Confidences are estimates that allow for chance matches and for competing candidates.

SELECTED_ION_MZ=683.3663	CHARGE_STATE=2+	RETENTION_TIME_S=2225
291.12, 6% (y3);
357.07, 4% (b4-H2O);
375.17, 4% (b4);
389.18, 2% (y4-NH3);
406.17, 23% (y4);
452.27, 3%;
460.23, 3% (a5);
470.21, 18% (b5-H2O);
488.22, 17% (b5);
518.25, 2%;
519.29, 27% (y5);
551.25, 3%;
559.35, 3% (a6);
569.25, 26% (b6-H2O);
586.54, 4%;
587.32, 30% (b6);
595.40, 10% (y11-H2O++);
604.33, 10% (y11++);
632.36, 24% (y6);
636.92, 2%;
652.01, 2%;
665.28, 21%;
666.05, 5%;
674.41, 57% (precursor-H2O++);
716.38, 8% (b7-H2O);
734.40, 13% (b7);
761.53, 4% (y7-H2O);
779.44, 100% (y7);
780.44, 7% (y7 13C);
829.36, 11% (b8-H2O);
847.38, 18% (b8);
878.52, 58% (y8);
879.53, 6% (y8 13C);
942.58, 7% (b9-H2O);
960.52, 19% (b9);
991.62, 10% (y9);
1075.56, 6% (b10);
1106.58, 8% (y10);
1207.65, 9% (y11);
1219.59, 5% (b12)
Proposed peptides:
  SATDLVFLIDGSK | secure, 99%
Modified residues: none; Chemical formula: C61H100N14O21; Theoretical neutral mass: 1364.7187 Da; Mass error: -0.5 ppm; Explained intensity: 93%; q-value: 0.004; Protein match: Matrilin-1 (MATN1, P21941); Position in protein: 272-284; Taxon: Homo sapiens; Order not shown by the fragments: S1-A2, G11-S12

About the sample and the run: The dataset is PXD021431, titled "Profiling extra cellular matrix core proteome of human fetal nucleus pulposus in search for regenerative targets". The sample comes from Homo sapiens. Experimental condition: material: nucleus pulposus tissue; extract: total protein (RIPA and 2% SDS), SDS-PAGE pre-fractionated. Protease used: trypsin. Spectra from LTQ Orbitrap Velos, fragmentation method CID. Low-resolution MS/MS; allow 0.5 m/z on fragment masses.